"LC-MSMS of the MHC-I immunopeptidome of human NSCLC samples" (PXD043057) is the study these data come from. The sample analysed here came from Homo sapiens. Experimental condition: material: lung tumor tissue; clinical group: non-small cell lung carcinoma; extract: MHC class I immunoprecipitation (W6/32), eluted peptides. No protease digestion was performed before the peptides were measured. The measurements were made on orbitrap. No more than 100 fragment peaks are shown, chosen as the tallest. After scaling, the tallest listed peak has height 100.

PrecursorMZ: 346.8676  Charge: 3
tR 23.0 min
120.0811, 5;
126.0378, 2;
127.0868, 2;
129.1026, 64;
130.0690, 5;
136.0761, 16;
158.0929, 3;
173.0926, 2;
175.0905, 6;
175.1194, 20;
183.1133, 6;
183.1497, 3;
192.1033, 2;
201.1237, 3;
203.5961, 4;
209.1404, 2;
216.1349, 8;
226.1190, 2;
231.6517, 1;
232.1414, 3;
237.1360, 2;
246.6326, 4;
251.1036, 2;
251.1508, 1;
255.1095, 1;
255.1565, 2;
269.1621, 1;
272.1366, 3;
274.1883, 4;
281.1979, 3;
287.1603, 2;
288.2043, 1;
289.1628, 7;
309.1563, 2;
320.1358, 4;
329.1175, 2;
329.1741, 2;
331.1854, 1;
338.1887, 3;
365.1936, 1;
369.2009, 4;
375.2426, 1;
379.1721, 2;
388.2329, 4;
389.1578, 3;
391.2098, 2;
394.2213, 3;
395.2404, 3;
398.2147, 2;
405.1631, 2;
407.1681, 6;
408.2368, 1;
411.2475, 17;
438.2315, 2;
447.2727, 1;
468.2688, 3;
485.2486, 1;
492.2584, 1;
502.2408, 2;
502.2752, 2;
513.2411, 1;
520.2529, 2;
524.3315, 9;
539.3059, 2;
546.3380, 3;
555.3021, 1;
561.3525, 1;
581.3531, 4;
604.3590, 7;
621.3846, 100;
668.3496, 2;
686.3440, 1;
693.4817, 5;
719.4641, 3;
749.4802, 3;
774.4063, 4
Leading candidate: MASKPLHVR (99%)
Mods: none
Mass error: +0.5 ppm
Backbone bonds with an ion: 6 of 8
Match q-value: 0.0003
Organism: Homo sapiens
Order taken from the database: M1-S3
Annotation:
621.3846: y5+
175.1194: y1+
411.2475: y3+
524.3315: y4+
216.1349: int SK
604.3590: y5-NH3+
175.0905: a2+
274.1883: y2+
749.4802: y6+
394.2213: y3-NH3+
158.0929: y1-NH3+
237.1360: int HV
209.1404: int HV-CO
375.2426: y6++
447.2727: int PLHV
251.1508: int LH